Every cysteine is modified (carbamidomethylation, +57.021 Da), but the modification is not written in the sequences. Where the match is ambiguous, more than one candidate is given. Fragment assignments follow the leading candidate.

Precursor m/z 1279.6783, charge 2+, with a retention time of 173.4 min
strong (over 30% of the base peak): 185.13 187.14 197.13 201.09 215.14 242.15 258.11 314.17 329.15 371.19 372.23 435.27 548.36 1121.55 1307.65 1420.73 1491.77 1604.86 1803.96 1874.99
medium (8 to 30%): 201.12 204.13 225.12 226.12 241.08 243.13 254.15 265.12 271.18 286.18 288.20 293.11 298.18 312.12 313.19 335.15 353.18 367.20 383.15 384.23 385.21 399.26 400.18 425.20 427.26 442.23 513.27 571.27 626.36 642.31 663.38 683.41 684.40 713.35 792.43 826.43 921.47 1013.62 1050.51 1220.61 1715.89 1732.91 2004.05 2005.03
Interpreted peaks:
288.20  y2
435.27  y3
548.36  y4
663.38  y5
792.43  y6
921.47  y7
1050.51  y8
1121.55  y9
1220.61  y10
1307.65  y11
1420.73  y12
1491.77  y13
1604.86  y14
1732.91  y15
1803.96  y16
1874.99  y17
185.13  b2
314.17  b3
427.26  b4
826.43  b8
271.18  y2-NH3
1715.89  y15-NH3
286.18  a3
399.26  a4
201.09  AE internal
201.12  LS internal
215.14  EL-CO internal
225.12  EL-H2O internal
242.15  LQ internal
243.13  EL internal
258.11  QE internal
313.19  AQL internal
329.15  QEA internal
353.18  ELQ-H2O internal
371.19  ELQ internal
384.23  AAQL internal
400.18  QEAA internal
442.23  AELQ internal
Candidate: IAELQEAAQLALSVAEEEDIFLR - 0.99
PTMs: none | Chemical formula: C113H184N28O39 | Precursor error: +5.7 ppm | Bonds covered: 19 of 22 | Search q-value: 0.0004 | Residues whose order the peaks leave open: I1-A2, Q5-E6, L22-R23

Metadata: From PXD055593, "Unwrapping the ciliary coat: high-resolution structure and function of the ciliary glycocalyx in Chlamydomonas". The sample analysed here came from Chlamydomonas reinhardtii. Sample details: strain: M32; genotype: wild type; material: isolated cilia. Digestion of the proteins employed trypsin. The spectra come from Q Exactive HF, and fragmentation was by HCD.